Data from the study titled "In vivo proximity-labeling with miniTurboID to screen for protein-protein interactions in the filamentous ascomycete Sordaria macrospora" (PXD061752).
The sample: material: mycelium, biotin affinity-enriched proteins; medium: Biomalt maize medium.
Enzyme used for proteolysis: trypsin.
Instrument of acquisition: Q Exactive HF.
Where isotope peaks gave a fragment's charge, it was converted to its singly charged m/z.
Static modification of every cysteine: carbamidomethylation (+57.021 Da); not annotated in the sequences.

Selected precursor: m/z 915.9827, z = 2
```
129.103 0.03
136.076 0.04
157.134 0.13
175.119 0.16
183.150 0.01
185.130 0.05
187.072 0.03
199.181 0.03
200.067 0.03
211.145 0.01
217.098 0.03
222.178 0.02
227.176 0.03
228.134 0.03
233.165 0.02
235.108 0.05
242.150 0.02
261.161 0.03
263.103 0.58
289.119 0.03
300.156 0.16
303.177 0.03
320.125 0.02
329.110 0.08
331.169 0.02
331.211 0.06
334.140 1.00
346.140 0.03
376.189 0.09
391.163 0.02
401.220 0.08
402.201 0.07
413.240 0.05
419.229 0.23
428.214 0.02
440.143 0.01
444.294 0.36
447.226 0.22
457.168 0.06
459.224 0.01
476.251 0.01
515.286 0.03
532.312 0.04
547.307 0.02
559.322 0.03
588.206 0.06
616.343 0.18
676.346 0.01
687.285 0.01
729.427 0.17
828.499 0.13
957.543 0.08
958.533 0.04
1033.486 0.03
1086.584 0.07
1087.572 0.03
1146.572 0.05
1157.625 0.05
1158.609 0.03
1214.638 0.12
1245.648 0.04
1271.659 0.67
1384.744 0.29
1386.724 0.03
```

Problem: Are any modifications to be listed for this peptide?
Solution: Nope.

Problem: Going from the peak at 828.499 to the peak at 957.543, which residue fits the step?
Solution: A difference of 129.044 is observed; it matches glutamate (E), residue mass 129.043.

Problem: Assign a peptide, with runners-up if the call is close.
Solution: FDAILGGAEEVLGDLGVR
Posterior probability: 0.99

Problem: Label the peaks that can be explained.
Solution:
internal-AI-CO 157.134
y1 175.119
internal-AI 185.130
internal-DA 187.072
internal-IL-CO 199.181
internal-IL 227.176
internal-LGG 228.134
a2 235.108
b2 263.103
internal-DAI 300.156
y3 331.211
b3 334.140
internal-DAIL 413.240
a4 419.229
y4 444.294
b4 447.226
y5 559.322
y6 616.343
y7 729.427
y8 828.499
y9 957.543
y10 1086.584
y11 1157.625
y12 1214.638
y13 1271.659
y14 1384.744

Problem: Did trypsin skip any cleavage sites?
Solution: No missed cleavages.

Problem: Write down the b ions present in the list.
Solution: b2, b3 and b4.

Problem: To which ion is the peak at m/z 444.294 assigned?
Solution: What appears at m/z 444.294 is y4, namely the last 4 residues (LGVR), charge 1+.